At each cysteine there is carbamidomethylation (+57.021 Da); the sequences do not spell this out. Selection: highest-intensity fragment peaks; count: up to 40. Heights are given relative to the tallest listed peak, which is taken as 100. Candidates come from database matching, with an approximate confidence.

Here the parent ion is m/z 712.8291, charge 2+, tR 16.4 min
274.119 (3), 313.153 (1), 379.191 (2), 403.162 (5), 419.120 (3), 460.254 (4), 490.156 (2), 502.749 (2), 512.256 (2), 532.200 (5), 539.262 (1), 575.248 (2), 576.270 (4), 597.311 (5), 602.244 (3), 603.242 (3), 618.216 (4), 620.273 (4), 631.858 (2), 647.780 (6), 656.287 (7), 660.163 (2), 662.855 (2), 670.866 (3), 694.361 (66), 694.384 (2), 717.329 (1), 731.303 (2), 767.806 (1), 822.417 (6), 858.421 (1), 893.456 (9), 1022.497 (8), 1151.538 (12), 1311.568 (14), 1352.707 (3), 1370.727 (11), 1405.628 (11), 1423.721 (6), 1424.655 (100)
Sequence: LCEEAQPHGIDR
ID confidence: secure
Molecular formula: C58H93N19O21S
Calculated monoisotopic mass: 1423.6514 Da
Matched intensity: 81%
Bond coverage: 8 of 11
Order not shown by the fragments: G9-R12
Fragment ions: 460.254 y4 | 597.311 y5 | 694.361 y6 | 822.417 y7 | 893.456 y8 | 1022.497 y9 | 1151.538 y10 | 576.270 y10++ | 1311.568 y11 | 656.287 y11++ | 274.119 b2 | 403.162 b3 | 532.200 b4 | 603.242 b5 | 731.303 b6 | 502.749 y9-H2O++ | 647.780 y11-NH3++ | 575.248 a5 | 1424.655 parent | 419.120 CEE internal | 490.156 CEEA internal

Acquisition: Digestion enzyme: trypsin. Tandem mass spectra were obtained on timsTOF Pro.